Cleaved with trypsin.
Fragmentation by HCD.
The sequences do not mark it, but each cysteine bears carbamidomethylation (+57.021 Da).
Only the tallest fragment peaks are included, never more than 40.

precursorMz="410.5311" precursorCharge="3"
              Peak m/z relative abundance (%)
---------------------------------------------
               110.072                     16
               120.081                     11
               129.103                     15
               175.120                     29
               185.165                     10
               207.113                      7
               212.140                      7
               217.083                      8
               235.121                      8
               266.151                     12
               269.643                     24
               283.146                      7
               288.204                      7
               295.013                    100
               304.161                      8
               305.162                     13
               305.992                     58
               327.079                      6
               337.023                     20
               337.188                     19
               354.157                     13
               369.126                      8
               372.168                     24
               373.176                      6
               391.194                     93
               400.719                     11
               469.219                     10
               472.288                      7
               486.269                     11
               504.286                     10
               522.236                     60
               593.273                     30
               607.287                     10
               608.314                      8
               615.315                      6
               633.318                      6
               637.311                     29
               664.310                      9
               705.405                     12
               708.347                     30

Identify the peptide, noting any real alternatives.
SFHPPAAMSER - confident

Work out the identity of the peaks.
Imm-H at 110.072; Imm-F at 120.081; y1 at 175.120; a2 at 207.113; internal SE at 217.083; internal HP at 235.121; internal PPA at 266.151; y2 at 304.161; internal PPAA at 337.188; b3-H2O at 354.157; b3 at 372.168; y3 at 391.194; b4 at 469.219; y4 at 522.236; y5 at 593.273; b6 at 637.311; y6 at 664.310; b7 at 708.347

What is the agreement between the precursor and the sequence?
From the calculated m/z, 410.5292, an error of +4.5 ppm follows.